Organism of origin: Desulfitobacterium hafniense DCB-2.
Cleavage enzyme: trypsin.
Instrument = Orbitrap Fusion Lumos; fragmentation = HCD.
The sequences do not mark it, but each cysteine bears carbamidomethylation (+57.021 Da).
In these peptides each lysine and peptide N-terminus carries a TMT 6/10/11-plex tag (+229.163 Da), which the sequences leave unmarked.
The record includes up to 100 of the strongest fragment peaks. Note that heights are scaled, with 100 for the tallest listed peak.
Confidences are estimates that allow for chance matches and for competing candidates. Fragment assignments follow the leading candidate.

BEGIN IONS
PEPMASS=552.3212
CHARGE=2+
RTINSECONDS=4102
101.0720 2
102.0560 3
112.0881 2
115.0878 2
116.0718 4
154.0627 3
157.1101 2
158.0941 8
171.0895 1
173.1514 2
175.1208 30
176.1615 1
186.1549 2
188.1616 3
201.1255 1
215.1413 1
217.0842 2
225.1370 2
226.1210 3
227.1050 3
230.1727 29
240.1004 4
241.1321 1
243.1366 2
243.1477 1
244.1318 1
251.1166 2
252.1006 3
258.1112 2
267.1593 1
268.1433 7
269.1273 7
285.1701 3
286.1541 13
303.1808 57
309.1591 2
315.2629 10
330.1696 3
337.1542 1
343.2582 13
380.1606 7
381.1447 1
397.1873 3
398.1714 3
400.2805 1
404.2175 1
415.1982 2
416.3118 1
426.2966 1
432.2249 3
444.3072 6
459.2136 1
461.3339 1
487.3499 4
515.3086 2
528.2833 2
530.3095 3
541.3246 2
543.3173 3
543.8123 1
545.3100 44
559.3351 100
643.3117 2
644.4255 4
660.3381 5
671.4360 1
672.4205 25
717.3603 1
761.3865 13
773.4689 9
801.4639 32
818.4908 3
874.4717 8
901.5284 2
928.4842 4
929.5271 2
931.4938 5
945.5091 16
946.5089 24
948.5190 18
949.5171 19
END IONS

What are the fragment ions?
175.12,y1
303.18,y2
432.22,y3
545.31,y4
660.34,y5
761.39,y6
343.26,b1
444.31,b2
559.34,b3
672.42,b4
801.46,b5
929.53,b6
157.11,y1-H2O
158.09,y1-NH3
285.17,y2-H2O
286.15,y2-NH3
415.20,y3-NH3
528.28,y4-NH3
643.31,y5-NH3
426.30,b2-H2O
541.32,b3-H2O
315.26,a1
416.31,a2
644.43,a4
773.47,a5
901.53,a6
543.32,parent-H2O^2
543.81,parent-NH3^2
215.14,int. IE-CO
217.08,int. TD
240.10,int. EQ-H2O
243.14,int. IE
258.11,int. EQ
330.17,int. TDI
459.21,int. TDIE
101.07,imm Q
102.06,imm E
112.09,imm R-NH3
230.17,intact tag

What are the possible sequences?
* LTDIEQR (prob. 99%)

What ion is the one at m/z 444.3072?
m/z 444.3072, ion b2, the first 2 residues (LT), charge 1+.

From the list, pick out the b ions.
b1, b2, b3, b4, b5 and b6.

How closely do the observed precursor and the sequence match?
The deviation from the calculated m/z of 552.3165 is +8.4 ppm.

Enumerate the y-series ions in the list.
y1, y2, y3, y4, y5 and y6.